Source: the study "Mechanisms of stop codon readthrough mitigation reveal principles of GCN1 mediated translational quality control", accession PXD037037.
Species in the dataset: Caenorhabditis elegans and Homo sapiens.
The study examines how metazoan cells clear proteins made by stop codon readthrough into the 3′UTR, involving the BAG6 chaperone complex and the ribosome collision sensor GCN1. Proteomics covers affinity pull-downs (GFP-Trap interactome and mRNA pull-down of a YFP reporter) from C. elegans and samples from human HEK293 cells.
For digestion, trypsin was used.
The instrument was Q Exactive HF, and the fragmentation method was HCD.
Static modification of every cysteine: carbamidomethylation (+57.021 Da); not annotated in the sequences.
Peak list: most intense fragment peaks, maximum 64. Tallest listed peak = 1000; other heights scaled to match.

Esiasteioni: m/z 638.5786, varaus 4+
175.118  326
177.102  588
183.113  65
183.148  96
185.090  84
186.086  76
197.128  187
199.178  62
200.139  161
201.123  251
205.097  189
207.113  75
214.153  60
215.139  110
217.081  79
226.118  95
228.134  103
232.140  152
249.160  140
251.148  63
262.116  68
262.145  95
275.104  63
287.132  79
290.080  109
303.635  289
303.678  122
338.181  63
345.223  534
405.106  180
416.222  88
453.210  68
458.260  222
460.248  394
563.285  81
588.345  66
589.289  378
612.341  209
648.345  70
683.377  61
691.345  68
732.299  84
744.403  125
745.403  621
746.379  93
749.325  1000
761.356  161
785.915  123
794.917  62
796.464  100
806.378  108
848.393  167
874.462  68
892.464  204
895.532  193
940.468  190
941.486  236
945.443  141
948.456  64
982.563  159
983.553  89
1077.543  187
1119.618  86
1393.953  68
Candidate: NILRN[Deamidated]ALVSHLDGTTPVCEDIGR, medium, 70%; or N[Deamidated]ILRNALVSHLDGTTPVCEDIGR, very low, 25%
Protein's organism: Homo sapiens
Matched peaks for the leading candidate: 749.33 = y(6)+, 345.22 = y(3)+, 460.25 = y(4)+, 589.29 = y(5)+, 175.12 = y(1)+, 612.34 = b(5)+, 895.53 = b(8)+, 197.13 = PV internal, 405.11 = CED internal, 848.39 = y(7)+, 200.14 = a(2)+, 982.56 = b(9)+, 232.14 = y(2)+, 945.44 = y(8)+, 249.16 = b(4)++, 744.40 = b(14)-H2O++, 290.08 = CE internal, 228.13 = b(2)+, 796.46 = b(7)+, 1119.62 = b(10)+, 732.30 = y(6)-NH3+, 453.21 = SHLD internal, 251.15 = HL internal, 338.18 = SHL internal, 794.92 = b(15)-H2O++, 683.38 = b(6)+